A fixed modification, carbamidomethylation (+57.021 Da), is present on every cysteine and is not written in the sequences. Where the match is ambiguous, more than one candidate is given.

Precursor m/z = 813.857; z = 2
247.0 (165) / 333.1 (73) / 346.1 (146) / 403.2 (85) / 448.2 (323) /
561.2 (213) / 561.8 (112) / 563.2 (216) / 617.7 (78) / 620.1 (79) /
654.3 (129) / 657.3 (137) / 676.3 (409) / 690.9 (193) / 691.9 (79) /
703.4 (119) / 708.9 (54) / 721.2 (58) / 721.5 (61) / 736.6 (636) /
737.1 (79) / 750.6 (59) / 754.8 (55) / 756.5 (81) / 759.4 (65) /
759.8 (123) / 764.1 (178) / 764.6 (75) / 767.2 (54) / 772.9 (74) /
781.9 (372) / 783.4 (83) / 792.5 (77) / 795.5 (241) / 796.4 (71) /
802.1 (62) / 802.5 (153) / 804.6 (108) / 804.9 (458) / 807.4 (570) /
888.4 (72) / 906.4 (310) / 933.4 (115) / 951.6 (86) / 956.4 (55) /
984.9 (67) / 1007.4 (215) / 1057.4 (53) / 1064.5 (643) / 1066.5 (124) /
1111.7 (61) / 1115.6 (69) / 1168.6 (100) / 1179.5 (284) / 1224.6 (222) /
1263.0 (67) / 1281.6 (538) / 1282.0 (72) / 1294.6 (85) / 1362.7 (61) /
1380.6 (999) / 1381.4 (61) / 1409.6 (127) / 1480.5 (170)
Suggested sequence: VM(+15.99)VGCGTVMDIDDAK
Match probability: 99%
Not ruled out: none in contention
PTMs: oxidation on M2 | Chemical formula: C65H111N17O25S3 | Neutral mass: 1625.699 Da | Order not fixed by the main ion series: none
Ions assigned:
  247.0 b2
  333.1 y3
  346.1 b3
  403.2 b4
  448.2 y4
  561.2 y5
  563.2 b5
  620.1 b6
  676.3 y6
  690.9 y13²⁺
  703.4 b7-H2O
  721.2 b7
  764.6 y14²⁺
  792.5 a8
  802.5 b8-H2O
  804.9 precursor-H2O²⁺
  807.4 y7
  888.4 y8-H2O
  906.4 y8
  933.4 b9-H2O
  1007.4 y9
  1064.5 y10
  1066.5 b10
  1179.5 b11
  1224.6 y11
  1281.6 y12
  1294.6 b12
  1362.7 y13-H2O
  1380.6 y13
  1409.6 b13
  1480.5 b14

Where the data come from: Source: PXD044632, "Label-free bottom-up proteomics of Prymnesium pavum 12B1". The biological material was derived from Prymnesium parvum. Recorded for this sample: strain: 12B1; material: lyophilized cell pellet; extract: tryptic peptides (urea/SDS lysate). Proteins were cut into peptides with trypsin. Which instrument and fragmentation? Orbitrap Fusion and CID. Low-resolution MS/MS; allow 0.5 m/z on fragment masses.